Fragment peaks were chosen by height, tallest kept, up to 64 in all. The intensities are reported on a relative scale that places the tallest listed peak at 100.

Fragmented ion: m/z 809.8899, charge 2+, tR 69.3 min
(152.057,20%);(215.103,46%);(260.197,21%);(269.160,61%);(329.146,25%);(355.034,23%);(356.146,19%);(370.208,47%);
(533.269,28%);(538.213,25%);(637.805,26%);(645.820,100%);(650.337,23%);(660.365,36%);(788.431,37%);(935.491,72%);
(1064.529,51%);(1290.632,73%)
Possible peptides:
#1 VDNPEEFQSGQQLK (high)
Modified residues: none
Calculated mass: 1617.7635 Da
Explained intensity: 75%
Cleavages seen: 7 of 13
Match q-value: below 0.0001
Protein: Large ribosomal subunit protein uL3 (rplC, O66431)
Measured neutral mass: 1617.765 Da
Peak annotations:
mz,ion
260.197,y2
660.365,y6
788.431,y7
935.491,y8
1064.529,y9
1290.632,y11
645.820,y11++
215.103,b2
329.146,b3
538.213,b5-NH3
356.146,int PEE
370.208,int QQL

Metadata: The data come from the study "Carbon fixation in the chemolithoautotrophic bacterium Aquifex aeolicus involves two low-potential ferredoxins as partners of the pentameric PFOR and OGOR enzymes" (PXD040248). Biological source: Aquifex aeolicus. Recorded for this sample: strain: VF5; material: cells; medium: SME mineral medium with thiosulfate under H2/CO2; time: late exponential phase; extract: total protein extract (5% SDS), S-Trap digestion. Proteolysis: trypsin. The fragmentation method was HCD, and the measurements were made on Q Exactive.